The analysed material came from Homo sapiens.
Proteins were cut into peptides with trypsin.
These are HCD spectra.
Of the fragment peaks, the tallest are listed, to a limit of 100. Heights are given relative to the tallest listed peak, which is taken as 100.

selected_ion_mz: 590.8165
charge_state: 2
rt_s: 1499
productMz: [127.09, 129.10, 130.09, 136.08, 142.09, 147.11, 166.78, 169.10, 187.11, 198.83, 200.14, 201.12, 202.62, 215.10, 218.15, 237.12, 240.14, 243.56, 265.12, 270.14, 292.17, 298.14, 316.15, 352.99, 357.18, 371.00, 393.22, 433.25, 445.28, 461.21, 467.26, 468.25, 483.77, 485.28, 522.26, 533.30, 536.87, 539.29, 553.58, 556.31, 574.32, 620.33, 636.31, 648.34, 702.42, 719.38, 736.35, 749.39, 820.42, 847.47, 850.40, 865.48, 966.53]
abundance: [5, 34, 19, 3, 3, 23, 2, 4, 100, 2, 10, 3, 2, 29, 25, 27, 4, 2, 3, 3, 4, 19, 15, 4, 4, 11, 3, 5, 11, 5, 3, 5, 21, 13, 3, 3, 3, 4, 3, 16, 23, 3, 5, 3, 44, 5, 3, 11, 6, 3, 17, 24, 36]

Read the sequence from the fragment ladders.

The neutral mass calculated from the precursor m/z 590.8165 and charge 2+ is 1179.618 Da.

The y series is read from the C-terminus and starts from water plus a proton (19.018):
y1 147.11: +128.09 = K
y2 218.15: +71.04 = A
y4 445.28: +227.13 = a mass that would fit A + R, or L/I + N, or Q + V
y5 574.32: +129.04 = E
y6 702.42: +128.10 = K
y7 865.48: +163.06 = Y
y8 966.53: +101.05 = T
MH+ exceeds the last y ion by 214.10, corresponding to a mass that would fit D + V

b-ion series, N-terminus onward, starting at 1.007 (a proton):
b2 215.10: +214.09 = a mass that would fit D + V
b3 316.15: +101.05 = T
b(n) 736.35: +420.20 = unidentified residues
b(n) 850.40: +114.05 = N
Going from the last b ion to the whole peptide (MH+ minus water): 312.22 = perhaps R + R

Between the cleavages of b 850.40 and y 218.15, by the precursor mass: 113.08 = L/I

Together the steps give [214.09 Da]TYKENLAK, with each open stretch written as its mass. L is written for L/I.

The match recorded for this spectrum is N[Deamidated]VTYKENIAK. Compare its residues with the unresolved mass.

- N[Deamidated]V: calculated 214.095, observed 214.09
Peptide mass: 1179.614 Da (calculated).

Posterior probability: 99%
Identified fragments:
147.11  y1
218.15  y2
445.28  y4
574.32  y5
702.42  y6
865.48  y7
433.25  y7^2
966.53  y8
483.77  y8^2
533.30  y9^2
215.10  b2
316.15  b3
736.35  b6
850.40  b7
129.10  y1-H2O
130.09  y1-NH3
200.14  y2-H2O
201.12  y2-NH3
556.31  y5-H2O
847.47  y7-H2O
298.14  b3-H2O
461.21  b4-H2O
187.11  a2
237.12  TY-CO internal
265.12  TY internal
292.17  YK internal
357.18  ENI internal
393.22  TYK internal
485.28  KENI internal
522.26  TYKE internal
136.08  immonium Y